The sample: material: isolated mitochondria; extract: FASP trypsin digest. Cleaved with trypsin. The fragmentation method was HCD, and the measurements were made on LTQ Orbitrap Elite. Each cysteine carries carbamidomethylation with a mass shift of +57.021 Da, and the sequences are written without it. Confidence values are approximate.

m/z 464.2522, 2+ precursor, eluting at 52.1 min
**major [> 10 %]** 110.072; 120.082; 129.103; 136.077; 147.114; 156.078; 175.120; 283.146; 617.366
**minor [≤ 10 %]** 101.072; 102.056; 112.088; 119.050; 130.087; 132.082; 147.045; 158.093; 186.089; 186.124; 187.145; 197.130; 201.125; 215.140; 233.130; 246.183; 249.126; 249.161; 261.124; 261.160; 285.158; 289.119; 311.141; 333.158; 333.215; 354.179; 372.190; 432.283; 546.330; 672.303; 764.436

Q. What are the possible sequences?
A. YFANVSVK
Probability correct: 99%

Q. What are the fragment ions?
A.
- immonium Y, 136.077
- immonium F, 120.082
- a2, 283.146
- y6, 617.366
- y1, 147.114
- y1-H2O, 129.103
- y3, 333.215
- y1-NH3, 130.087
- y7, 764.436
- int(AN), 186.089
- int(AN-CO), 158.093
- int(ANV), 285.158
- y2, 246.183
- int(ANVS), 372.190
- int(FAN), 333.158
- y4, 432.283
- y5, 546.330
- b2, 311.141

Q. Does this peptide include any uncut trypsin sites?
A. Missed cleavages: none.

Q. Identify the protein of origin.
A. Large ribosomal subunit protein mL53 (CAALFM_CR05150WA, A0A1D8PSW9), residues 5 to 12.

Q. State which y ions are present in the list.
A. y1, y2, y3, y4, y5, y6 and y7.

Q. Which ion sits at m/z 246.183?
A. Ion: y2. m/z: 246.183. Corresponds to the last 2 residues (VK), charge 1+.